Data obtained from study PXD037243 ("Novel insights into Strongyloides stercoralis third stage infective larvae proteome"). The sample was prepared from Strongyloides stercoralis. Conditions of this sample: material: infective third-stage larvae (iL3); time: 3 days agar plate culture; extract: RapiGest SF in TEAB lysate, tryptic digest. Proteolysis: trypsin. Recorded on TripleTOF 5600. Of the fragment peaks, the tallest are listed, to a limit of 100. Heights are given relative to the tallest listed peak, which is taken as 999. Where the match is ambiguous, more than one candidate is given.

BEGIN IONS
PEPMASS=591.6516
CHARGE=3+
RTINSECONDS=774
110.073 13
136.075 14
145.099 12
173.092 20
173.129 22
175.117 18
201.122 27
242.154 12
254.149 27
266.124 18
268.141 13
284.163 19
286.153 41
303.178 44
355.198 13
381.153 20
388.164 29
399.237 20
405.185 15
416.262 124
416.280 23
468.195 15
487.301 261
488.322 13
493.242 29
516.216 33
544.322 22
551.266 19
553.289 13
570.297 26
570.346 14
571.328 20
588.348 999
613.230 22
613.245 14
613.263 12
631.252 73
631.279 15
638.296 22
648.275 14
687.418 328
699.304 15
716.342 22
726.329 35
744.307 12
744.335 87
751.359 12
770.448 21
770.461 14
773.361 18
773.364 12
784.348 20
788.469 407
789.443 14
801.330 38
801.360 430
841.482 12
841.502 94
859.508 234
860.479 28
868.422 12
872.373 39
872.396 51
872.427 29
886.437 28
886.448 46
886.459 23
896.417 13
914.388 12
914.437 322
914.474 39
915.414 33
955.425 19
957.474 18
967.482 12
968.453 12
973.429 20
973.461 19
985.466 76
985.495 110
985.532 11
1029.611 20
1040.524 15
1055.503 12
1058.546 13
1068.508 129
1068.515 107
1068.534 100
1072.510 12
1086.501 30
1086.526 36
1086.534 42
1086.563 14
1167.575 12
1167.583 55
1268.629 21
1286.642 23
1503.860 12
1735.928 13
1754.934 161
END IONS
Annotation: y1 +R at 175.117, y2 +Q at 303.178, y3 +L at 416.262, y4 +A at 487.301, y5 +T at 588.348, y6 +V at 687.418, y7 +T at 788.469, y8 +A at 859.508, y10 +GI at 1029.611, b3 +YSH at 388.164, b4 +Q at 516.216, b5 +D at 631.252, b6 +I at 744.335, b7 +G at 801.360, b8 +I at 914.437, b9 +A at 985.466, b9(2+) at 493.242, b10 +T at 1086.526, b12 +VT at 1286.642, y2-NH3 at 286.153, y3-NH3 at 399.237, y5-H2O at 570.346, y5-NH3 at 571.328, y7-H2O at 770.448, y8-H2O at 841.482, b5-H2O at 613.230, b6-H2O at 726.329, b8-H2O at 896.417, b9-H2O at 967.482, b9-NH3 at 968.453, b10-H2O at 1068.508, b11-H2O at 1167.583, b12-H2O at 1268.629, a6 at 716.342, a7 at 773.361, a8 at 886.448, int AT-CO at 145.099, int AT at 173.092, int HQ at 266.124, int HQD at 381.153, imm H at 110.073, imm Y at 136.075
Shortlist:
- YSHQDIGIATVTALQR (prob. 0.99)
Share of listed intensity explained: 72%
Organism: Strongyloides stercoralis
Precursor neutral mass: 1771.933 Da
Order taken from the database: Y1-H3